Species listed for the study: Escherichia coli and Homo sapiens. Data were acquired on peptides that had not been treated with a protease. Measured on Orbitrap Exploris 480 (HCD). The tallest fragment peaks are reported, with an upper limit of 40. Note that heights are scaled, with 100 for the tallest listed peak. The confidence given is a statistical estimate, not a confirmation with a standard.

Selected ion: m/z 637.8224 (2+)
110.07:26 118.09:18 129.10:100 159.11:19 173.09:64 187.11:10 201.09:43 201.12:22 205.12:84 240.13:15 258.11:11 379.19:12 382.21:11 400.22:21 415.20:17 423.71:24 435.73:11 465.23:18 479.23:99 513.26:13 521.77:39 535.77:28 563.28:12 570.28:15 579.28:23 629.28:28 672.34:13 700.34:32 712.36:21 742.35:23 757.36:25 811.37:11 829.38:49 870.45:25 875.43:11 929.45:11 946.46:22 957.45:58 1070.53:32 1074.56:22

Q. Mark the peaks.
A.
- 118.09: y1
- 205.12: y2
- 712.36: y6
- 875.43: y7
- 946.46: y8
- 1074.56: y9
- 201.09: b2
- 400.22: b4
- 563.28: b5
- 700.34: b6
- 829.38: b7
- 415.20: b7++
- 957.45: b8
- 479.23: b8++
- 1070.53: b9
- 535.77: b9++
- 579.28: b10++
- 187.11: y2-H2O
- 382.21: b4-H2O
- 570.28: b10-H2O++
- 173.09: a2
- 672.34: a6
- 929.45: a8
- 201.12: internal LS
- 258.11: internal EQ
- 110.07: imm H

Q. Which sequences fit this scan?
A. AEKAYHEQLSV, very strong, 99%

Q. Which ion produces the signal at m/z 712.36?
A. The peak at m/z 712.36 is y6: the last 6 residues (HEQLSV), charge 1+.

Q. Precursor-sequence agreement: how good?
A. Calculation gives m/z 637.8224, hence an error of 0.0 ppm.

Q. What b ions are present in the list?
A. b2, b4, b5, b6, b7, b8, b9 and b10.